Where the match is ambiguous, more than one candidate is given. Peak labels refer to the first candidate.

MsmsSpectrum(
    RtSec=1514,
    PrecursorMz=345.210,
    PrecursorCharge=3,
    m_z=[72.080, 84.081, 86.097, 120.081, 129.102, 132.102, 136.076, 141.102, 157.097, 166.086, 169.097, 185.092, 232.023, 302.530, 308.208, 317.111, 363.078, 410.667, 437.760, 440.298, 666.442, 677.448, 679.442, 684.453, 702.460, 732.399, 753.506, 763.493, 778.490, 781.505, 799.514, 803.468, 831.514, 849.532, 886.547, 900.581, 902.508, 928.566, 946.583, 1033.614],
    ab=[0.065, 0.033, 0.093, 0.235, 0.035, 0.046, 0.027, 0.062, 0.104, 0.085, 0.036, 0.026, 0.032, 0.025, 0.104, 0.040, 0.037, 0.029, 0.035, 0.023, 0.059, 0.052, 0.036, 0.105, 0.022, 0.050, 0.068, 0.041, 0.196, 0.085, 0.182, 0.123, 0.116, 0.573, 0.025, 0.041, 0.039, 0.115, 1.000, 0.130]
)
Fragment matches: 166.086 y1 +F, 677.448 y5, 778.490 y6 +T, 849.532 y7 +A, 946.583 y8 +P, 185.092 b2 +SP, 831.514 y7-H2O, 928.566 y8-H2O, 157.097 a2, 1033.614 precursor, 141.102 internal PA-CO, 169.097 internal PA, 72.080 imm. V, 84.081 imm. K-NH3, 120.081 imm. F
Best candidate: SPATKRKVF 99%
Mods: none
Formula: C47H80N14O12
Calculated monoisotopic mass: 1032.6080 Da
Intensity explained: 67%
Species: Homo sapiens
Order not shown by the fragments: K5-V8

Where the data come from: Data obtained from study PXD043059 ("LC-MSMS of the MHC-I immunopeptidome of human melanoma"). Sample from Homo sapiens. Protease digestion: not performed. Acquired on orbitrap.